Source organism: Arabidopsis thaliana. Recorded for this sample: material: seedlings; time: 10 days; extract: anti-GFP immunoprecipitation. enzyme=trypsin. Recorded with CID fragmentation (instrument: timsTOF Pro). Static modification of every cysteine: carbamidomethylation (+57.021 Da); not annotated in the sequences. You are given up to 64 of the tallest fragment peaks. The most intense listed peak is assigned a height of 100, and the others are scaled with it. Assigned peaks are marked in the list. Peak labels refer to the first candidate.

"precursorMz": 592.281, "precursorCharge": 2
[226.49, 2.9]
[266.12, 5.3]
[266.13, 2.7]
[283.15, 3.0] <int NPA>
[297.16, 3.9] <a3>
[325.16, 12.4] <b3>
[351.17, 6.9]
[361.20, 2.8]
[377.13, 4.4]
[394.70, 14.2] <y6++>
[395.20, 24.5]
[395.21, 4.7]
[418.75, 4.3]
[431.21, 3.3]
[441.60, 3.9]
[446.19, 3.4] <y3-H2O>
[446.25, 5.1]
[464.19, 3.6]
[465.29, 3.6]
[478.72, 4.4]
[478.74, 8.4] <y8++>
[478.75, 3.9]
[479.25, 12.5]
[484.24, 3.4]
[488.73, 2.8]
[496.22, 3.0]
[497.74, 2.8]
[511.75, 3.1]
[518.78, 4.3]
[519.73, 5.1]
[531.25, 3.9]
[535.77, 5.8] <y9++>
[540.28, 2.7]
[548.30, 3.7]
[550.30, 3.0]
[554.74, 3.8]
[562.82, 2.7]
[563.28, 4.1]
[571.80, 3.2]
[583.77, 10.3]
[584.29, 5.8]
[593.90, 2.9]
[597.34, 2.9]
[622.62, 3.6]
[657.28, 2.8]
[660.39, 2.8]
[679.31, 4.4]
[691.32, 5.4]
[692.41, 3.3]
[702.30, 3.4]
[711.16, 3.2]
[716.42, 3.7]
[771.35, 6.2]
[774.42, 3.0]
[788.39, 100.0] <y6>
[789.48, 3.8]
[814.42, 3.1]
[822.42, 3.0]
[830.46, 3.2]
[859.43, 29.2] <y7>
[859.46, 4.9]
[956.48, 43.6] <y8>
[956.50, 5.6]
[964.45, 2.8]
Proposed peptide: (+42.01)-ANPAPNLECR
Reliability: confident, 99%
Formula: C48H78N16O17S
Calculated monoisotopic mass: 1182.5452 Da
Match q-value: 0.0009
Order taken from the database: P5-R10